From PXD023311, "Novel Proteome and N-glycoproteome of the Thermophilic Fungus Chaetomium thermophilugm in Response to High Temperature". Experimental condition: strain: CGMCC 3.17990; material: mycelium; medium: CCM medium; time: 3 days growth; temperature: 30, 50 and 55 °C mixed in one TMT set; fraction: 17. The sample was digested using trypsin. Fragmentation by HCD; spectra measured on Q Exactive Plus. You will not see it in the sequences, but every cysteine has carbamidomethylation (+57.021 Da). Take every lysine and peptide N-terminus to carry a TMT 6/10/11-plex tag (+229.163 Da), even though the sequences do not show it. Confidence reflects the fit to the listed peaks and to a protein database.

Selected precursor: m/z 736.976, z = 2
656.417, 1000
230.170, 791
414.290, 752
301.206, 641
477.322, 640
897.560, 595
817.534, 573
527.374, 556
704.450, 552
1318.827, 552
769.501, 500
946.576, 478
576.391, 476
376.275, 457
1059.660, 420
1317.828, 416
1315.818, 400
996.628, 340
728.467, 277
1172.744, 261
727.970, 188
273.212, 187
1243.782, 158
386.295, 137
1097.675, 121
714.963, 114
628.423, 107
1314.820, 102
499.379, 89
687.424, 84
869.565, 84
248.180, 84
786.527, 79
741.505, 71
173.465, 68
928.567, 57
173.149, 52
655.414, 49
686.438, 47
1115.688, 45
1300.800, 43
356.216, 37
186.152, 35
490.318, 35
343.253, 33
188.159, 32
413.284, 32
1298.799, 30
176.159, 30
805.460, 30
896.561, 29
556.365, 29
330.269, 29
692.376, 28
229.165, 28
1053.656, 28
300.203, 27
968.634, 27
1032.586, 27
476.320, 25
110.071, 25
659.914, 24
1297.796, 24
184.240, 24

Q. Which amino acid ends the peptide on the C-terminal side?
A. Lysine, symbol K.

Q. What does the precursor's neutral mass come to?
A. The value is 1471.937 Da, the product of (m/z − 1.00728) and 2.

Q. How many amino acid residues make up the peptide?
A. The peptide has 9 residues.

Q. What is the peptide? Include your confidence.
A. {"ALLELQVTK": 0.99}

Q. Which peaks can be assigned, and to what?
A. 656.417 [b_4]; 230.170 [intact tag]; 414.290 [b_2]; 301.206 [b_1]; 477.322 [y_2]; 897.560 [b_6]; 817.534 [y_5]; 527.374 [b_3]; 704.450 [y_4]; 769.501 [b_5]; 946.576 [y_6]; 576.391 [y_3]; 376.275 [y_1]; 1059.660 [y_7]; 996.628 [b_7]; 728.467 [precursor-NH3++]; 1172.744 [y_8]; 727.970 [precursor-H2O++]; 273.212 [a_1]; 386.295 [a_2]; 1097.675 [b_8]; 628.423 [a_4]; 499.379 [a_3]; 687.424 [y_4-NH3]; 869.565 [a_6]; 741.505 [a_5]; 928.567 [y_6-H2O]; 686.438 [y_4-H2O]; 356.216 [LLE internal]; 968.634 [a_7]